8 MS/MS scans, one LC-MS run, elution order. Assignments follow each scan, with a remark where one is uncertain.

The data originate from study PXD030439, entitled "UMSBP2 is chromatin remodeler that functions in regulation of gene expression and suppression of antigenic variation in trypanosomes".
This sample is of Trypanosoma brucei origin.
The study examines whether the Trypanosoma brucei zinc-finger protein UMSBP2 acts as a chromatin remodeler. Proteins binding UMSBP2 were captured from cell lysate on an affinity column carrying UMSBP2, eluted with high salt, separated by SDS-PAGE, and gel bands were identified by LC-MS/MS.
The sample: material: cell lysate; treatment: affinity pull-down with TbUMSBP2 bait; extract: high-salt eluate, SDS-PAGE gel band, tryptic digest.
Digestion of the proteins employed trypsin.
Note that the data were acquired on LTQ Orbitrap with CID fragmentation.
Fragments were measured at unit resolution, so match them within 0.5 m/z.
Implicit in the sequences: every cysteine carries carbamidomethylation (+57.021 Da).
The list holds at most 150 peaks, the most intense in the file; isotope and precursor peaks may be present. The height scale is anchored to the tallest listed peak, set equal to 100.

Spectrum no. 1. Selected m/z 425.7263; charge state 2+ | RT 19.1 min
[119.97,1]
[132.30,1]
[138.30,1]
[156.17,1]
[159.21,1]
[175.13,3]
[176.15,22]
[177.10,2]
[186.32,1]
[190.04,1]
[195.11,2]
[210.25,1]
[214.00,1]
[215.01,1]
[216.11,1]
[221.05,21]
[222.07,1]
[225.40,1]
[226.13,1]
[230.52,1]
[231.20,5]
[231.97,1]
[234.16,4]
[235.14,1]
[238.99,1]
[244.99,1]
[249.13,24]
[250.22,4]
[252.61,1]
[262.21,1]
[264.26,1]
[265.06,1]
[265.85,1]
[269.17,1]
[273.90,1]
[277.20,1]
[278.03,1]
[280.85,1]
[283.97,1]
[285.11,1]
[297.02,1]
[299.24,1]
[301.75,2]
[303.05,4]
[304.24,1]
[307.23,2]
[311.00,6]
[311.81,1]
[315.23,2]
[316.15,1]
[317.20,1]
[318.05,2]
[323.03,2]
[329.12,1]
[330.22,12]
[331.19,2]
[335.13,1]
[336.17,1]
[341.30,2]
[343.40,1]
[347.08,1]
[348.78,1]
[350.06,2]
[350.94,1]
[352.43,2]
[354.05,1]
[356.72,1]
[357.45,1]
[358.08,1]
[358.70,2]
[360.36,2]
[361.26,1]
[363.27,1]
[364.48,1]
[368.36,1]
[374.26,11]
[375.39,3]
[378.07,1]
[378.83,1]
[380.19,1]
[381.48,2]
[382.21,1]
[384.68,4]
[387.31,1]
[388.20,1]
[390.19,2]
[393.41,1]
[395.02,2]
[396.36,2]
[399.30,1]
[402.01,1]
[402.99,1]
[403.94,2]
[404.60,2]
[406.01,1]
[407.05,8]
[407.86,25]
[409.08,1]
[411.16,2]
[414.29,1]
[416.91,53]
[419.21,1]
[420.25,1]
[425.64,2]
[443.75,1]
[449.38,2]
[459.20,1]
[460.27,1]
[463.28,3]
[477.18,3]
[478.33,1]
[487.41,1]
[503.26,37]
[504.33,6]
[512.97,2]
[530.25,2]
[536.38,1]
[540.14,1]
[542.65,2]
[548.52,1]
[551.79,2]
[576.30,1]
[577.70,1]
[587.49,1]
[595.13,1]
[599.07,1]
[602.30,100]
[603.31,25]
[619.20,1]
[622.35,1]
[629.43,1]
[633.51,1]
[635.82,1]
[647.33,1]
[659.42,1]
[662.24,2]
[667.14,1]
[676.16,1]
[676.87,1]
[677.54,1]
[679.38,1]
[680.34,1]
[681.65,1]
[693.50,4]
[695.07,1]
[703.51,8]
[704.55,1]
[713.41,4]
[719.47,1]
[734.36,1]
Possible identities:
1. FTVEAQR: 0.99
Modified residues: none
Calculated monoisotopic mass: 849.4345 Da
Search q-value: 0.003
What each peak is: y5 at 602.30, precursor-H2O++ at 416.91, y4 at 503.26, y5 iso1 at 603.31, b2 at 249.13, a2 at 221.05, b3-H2O at 330.22, y3 at 374.26, y6 at 703.51, y4 iso1 at 504.33, b2-H2O at 231.20, y2 at 303.05, y3 iso1 at 375.39, b4 at 477.18, y1 at 175.13, b5-H2O at 530.25, y5++ at 301.75, b4 iso1 at 478.33, y6 iso1 at 704.55

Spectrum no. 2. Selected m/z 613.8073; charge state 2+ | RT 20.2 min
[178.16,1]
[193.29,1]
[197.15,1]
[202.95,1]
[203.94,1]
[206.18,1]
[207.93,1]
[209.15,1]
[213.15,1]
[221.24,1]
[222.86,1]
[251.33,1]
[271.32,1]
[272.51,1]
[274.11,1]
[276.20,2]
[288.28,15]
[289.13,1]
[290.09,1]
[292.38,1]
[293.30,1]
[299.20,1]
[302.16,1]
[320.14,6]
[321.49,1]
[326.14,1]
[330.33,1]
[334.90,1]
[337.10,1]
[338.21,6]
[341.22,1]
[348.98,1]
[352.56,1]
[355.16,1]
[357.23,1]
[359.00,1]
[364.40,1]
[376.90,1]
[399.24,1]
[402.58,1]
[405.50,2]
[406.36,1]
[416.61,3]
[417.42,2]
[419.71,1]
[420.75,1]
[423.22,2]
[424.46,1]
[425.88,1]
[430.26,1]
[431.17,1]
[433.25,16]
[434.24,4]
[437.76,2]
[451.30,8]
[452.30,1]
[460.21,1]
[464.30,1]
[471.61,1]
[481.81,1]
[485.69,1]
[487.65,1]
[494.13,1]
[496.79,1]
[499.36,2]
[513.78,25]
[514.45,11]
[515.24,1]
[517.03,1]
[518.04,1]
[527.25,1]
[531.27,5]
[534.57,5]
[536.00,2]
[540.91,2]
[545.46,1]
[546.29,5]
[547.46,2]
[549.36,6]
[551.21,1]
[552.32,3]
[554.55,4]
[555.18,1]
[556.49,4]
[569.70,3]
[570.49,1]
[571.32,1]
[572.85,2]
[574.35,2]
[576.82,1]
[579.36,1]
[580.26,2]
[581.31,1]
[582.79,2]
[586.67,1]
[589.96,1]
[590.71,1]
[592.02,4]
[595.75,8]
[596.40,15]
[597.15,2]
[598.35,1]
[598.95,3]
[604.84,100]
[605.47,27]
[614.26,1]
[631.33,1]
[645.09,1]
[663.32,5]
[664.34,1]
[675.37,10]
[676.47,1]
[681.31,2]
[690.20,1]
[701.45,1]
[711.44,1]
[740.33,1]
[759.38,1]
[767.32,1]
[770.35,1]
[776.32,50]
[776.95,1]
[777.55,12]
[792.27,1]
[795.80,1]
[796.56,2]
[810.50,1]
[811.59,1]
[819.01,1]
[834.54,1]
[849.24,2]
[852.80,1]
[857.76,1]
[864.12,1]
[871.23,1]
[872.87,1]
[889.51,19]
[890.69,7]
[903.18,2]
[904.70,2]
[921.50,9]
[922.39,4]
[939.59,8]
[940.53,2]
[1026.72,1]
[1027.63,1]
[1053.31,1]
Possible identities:
1. EAHITEEELR: 0.99
Modified residues: none
Calculated monoisotopic mass: 1225.5939 Da
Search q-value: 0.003
What each peak is: precursor-H2O++ at 604.84, y6 at 776.32, y8++ at 513.78, y7 at 889.51, b4-H2O at 433.25, y2 at 288.28, y5 at 675.37, b8-H2O at 921.50, b8 at 939.59, b4 at 451.30, y7 iso1 at 890.69, b3 at 338.21, y9++ at 549.36, b3-H2O at 320.14, y4 at 546.29, b6-H2O at 663.32, b8-H2O iso1 at 922.39, b5 at 552.32, a4 at 423.22, y4 iso1 at 547.46, b8 iso1 at 940.53, y5 iso1 at 676.47, b4 iso1 at 452.30, b6-H2O iso1 at 664.34

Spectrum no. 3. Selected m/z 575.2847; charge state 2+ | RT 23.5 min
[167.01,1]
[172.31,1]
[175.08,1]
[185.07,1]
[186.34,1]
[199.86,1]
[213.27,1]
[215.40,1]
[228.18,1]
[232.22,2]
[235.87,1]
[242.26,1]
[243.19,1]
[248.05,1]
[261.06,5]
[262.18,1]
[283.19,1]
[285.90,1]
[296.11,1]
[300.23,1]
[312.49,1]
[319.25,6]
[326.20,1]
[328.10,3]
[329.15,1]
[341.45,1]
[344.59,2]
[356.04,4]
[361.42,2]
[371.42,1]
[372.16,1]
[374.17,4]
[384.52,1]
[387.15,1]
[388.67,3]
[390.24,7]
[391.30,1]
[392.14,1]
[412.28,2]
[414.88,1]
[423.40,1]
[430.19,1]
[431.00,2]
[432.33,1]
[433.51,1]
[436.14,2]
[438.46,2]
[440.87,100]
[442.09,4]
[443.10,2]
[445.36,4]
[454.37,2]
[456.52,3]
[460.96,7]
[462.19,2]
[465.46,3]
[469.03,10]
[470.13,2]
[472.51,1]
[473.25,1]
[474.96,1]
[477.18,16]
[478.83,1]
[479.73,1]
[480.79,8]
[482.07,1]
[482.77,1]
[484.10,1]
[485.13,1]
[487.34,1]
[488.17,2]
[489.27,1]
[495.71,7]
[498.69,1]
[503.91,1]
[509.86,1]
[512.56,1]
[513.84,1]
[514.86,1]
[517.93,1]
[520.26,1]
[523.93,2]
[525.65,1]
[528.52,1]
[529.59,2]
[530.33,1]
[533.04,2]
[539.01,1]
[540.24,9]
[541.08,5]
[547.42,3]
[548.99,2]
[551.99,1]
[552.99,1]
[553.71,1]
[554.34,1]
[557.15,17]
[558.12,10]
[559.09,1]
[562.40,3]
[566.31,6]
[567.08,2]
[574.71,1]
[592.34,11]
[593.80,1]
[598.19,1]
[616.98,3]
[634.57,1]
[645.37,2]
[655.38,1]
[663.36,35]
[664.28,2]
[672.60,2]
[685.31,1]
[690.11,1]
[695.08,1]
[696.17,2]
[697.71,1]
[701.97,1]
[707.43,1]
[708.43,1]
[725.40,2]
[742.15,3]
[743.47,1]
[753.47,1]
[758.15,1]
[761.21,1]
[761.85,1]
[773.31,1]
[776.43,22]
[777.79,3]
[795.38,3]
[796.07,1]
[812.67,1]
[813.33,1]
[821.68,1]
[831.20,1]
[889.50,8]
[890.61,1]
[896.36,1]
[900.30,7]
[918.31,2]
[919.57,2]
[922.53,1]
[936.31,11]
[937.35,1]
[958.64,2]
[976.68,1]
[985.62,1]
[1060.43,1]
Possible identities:
1. EMILADSASGR: 0.99
Modified residues: none
Calculated monoisotopic mass: 1148.5496 Da
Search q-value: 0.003
What each peak is: y7 at 663.36, y8 at 776.43, y5 at 477.18, y6 at 592.34, b5-H2O at 540.24, y9 at 889.50, y4 at 390.24, precursor-H2O++ at 566.31, y3 at 319.25, b2 at 261.06, b3 at 374.17, y9++ at 445.36, y7 iso1 at 664.28, b9 at 918.31, y9 iso1 at 890.61, y4 iso1 at 391.30

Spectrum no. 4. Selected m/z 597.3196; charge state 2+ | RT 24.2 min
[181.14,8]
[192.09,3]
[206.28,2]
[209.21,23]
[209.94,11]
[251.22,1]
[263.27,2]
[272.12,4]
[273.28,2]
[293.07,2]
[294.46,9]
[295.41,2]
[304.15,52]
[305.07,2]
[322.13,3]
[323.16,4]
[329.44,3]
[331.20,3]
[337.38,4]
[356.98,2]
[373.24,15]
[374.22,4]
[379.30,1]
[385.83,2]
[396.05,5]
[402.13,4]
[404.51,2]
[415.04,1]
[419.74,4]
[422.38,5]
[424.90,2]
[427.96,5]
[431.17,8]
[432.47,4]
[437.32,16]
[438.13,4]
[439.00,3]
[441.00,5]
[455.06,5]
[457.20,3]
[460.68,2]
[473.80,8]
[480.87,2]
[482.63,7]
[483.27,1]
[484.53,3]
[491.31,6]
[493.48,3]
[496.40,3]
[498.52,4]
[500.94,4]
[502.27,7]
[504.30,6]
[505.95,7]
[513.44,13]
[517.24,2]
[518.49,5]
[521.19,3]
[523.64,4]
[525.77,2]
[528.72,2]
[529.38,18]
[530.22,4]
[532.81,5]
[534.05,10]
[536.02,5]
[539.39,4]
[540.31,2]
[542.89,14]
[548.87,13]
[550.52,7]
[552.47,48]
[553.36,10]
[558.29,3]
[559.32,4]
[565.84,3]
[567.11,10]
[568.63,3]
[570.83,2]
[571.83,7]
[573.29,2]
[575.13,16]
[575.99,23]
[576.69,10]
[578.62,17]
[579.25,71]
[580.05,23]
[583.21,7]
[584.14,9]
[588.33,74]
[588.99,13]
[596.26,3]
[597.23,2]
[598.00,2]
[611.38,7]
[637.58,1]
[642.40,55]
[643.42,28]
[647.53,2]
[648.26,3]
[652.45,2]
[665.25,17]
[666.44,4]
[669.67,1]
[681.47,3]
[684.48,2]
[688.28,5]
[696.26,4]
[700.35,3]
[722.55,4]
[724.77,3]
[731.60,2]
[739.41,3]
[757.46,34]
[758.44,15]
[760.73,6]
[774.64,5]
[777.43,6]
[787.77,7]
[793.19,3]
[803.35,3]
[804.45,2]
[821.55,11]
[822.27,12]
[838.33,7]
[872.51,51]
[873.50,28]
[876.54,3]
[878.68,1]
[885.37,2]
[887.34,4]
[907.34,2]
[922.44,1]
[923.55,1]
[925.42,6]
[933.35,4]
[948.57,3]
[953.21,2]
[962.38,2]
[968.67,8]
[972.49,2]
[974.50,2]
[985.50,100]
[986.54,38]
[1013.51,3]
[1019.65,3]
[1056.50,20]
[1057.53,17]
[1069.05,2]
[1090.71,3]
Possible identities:
1. HALDDLGVTPR: 0.99
Modified residues: none
Calculated monoisotopic mass: 1192.6200 Da
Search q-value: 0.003
What each peak is: y9 at 985.50, precursor-H2O++ at 588.33, y6 at 642.40, b3-H2O at 304.15, y8 at 872.51, b5 at 552.47, y9 iso1 at 986.54, y7 at 757.46, y8 iso1 at 873.50, y6 iso1 at 643.42, b2 at 209.21, y10 at 1056.50, y5 at 529.38, y10 iso1 at 1057.53, b6 at 665.25, b4 at 437.32, y3 at 373.24, y7 iso1 at 758.44, b8 at 821.55, b5 iso1 at 553.36, a2 at 181.14, b4 iso1 at 438.13, y5 iso1 at 530.22, y2 at 272.12, y3 iso1 at 374.22, b6 iso1 at 666.44, b3 at 322.13, y7-H2O at 739.41, b8-H2O at 803.35, b10 at 1019.65, b8-H2O iso1 at 804.45

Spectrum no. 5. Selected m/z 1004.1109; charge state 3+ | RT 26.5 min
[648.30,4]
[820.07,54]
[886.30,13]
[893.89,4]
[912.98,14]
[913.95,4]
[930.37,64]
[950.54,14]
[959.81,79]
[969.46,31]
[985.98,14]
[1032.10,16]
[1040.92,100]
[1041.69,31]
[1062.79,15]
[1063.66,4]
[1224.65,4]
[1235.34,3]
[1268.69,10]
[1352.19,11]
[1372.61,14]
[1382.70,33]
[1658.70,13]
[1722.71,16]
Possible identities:
1. DGETAADGNVPPEVSQAGDGEKPPSDDQLD: 0.60
What each peak is: y20++ at 1040.92, b10 at 930.37, b17++ at 820.07, b28++ at 1382.70, y20-H2O++ at 1032.10, b22++ at 1062.79, y13 at 1372.61, y16 at 1658.70, y8 at 886.30, y24-H2O++ at 1224.65

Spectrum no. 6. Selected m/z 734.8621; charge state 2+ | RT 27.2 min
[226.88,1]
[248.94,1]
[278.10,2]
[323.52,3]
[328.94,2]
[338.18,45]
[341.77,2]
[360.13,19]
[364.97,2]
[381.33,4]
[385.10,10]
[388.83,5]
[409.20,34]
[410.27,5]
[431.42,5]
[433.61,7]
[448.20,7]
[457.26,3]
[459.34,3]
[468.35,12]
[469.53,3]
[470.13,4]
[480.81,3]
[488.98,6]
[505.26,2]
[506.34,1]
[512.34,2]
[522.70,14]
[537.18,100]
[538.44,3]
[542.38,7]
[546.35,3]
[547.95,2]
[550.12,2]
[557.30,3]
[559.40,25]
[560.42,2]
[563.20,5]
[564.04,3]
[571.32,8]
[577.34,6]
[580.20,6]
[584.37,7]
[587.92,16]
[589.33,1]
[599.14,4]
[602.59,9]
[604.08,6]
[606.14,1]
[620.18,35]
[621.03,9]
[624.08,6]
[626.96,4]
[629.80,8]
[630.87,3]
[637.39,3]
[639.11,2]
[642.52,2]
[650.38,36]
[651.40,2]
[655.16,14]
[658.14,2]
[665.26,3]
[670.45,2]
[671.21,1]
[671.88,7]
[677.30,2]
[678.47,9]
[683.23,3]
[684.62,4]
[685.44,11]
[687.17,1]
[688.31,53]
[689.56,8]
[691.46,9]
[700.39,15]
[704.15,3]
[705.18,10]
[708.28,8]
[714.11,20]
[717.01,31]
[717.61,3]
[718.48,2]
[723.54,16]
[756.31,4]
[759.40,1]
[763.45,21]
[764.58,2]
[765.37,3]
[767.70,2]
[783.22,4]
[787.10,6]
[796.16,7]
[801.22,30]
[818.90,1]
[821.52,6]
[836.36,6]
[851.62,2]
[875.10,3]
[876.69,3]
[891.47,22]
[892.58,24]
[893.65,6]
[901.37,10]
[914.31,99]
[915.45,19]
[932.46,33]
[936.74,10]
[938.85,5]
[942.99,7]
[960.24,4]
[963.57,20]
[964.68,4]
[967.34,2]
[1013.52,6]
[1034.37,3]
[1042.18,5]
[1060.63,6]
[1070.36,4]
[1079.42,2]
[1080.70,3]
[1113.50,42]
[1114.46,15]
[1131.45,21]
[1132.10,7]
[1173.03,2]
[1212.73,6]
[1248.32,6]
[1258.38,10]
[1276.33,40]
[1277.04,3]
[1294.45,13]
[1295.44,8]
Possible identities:
1. ETM[Oxidation]QAELIQAYR: 0.99
Modified residues: oxidation on M3
Calculated monoisotopic mass: 1467.7028 Da
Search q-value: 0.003
What each peak is: y4 at 537.18, b6-H2O at 688.31, y2 at 338.18, b10-H2O at 1113.50, y5 at 650.38, y10++ at 620.18, y3 at 409.20, b8 at 932.46, y7 at 892.58, y6 at 763.45, b10 at 1131.45, y8 at 963.57, b3-H2O at 360.13, b10-H2O iso1 at 1114.46, b11 at 1294.45, b11 iso1 at 1295.44, b5 at 577.34, y7 iso1 at 893.65, b9 at 1060.63, y3 iso1 at 410.27, y8 iso1 at 964.68, y6 iso1 at 764.58, y5 iso1 at 651.40

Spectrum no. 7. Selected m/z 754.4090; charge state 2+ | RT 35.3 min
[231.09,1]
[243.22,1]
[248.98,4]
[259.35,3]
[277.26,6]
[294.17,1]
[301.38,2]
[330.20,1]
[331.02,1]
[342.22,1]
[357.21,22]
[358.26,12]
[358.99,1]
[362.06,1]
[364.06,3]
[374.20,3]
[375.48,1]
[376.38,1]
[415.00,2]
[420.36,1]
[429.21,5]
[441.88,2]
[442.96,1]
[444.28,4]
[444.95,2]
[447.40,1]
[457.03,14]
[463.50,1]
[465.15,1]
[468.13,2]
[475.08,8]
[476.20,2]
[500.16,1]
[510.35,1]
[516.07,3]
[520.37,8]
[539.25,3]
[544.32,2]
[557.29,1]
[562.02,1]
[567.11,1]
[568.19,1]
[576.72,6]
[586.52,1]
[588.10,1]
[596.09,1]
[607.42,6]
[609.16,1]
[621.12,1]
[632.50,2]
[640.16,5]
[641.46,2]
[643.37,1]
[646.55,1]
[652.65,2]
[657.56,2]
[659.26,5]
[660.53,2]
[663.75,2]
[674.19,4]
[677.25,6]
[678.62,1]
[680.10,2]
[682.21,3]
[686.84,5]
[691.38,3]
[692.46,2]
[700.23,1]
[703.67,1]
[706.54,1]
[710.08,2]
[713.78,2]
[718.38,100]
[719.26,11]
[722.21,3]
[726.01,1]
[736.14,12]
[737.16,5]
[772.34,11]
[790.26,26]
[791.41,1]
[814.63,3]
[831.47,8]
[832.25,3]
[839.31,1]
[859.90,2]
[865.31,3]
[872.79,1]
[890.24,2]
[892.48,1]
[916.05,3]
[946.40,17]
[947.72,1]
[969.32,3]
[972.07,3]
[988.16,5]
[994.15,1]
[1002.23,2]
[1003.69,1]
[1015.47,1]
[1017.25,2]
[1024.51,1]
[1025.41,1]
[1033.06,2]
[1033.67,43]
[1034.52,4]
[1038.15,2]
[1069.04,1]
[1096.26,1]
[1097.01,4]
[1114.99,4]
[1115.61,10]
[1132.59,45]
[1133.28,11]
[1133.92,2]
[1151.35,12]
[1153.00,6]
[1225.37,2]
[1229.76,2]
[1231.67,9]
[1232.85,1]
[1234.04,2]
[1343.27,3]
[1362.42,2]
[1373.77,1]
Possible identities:
1. EFVVSDIPTYPIK: 0.99
Modified residues: none
Calculated monoisotopic mass: 1506.7970 Da
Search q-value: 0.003
What each peak is: y6 at 718.38, y10 at 1132.59, y9 at 1033.67, b7 at 790.26, y3 at 357.21, y8 at 946.40, b4-H2O at 457.03, b10 at 1151.35, b7-H2O at 772.34, y6 iso1 at 719.26, y10-NH3 at 1115.61, y11 at 1231.67, y4 at 520.37, b4 at 475.08, y7 at 831.47, b2 at 277.26, b6 at 677.25, b6-H2O at 659.26, a2 at 248.98, y9 iso1 at 1034.52, b4 iso1 at 476.20, b5-H2O at 544.32, b7 iso1 at 791.41, y11 iso1 at 1232.85

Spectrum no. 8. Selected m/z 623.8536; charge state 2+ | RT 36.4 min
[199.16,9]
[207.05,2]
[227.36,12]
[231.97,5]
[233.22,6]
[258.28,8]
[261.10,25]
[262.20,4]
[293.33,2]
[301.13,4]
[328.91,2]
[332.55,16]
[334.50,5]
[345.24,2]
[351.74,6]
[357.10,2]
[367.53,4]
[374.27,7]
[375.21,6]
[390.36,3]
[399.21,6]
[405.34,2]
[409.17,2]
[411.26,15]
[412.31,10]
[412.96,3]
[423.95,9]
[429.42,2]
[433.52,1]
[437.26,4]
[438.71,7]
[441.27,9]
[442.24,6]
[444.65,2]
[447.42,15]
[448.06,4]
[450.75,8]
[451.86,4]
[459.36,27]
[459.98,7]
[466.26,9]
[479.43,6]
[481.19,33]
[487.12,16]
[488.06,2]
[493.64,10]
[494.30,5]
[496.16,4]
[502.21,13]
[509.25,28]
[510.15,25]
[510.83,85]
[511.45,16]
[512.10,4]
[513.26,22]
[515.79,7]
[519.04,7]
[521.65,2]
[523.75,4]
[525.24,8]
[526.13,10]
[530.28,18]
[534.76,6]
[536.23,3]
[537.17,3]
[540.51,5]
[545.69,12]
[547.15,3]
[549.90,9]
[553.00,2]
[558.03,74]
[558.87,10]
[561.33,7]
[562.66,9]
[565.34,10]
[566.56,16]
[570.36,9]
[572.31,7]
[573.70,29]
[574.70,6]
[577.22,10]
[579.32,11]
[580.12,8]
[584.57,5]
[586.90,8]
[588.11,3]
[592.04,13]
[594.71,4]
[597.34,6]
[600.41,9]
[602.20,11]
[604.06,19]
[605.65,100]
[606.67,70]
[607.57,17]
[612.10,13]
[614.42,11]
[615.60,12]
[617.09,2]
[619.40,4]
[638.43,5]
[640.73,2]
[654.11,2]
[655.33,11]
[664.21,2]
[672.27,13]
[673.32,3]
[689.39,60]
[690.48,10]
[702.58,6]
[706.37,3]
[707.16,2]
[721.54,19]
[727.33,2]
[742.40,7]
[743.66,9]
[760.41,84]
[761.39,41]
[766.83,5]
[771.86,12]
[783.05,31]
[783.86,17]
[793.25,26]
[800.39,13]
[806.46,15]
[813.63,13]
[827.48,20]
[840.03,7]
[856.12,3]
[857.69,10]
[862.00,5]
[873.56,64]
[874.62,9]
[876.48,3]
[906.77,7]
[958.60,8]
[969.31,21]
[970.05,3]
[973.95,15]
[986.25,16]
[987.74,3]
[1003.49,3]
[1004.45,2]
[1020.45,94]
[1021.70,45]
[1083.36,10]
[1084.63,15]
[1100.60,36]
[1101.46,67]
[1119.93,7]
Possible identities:
1. LLFLANQWNK: 0.99
Modified residues: none
Calculated monoisotopic mass: 1245.6870 Da
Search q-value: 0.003
What each peak is: y8 at 1020.45, y8++ at 510.83, y6 at 760.41, y7 at 873.56, y5 at 689.39, y6 iso1 at 761.39, b9 at 1100.60, a4 at 459.36, y2 at 261.10, y3 at 447.42, b6 or y5-NH3 at 672.27, b7 at 800.39, b2 at 227.36, b6-NH3 at 655.33, y5 iso1 at 690.48, y7 iso1 at 874.62, a2 at 199.16, b3 at 374.27, b5-H2O at 540.51, y8-NH3 at 1003.49, y8-NH3 iso1 at 1004.45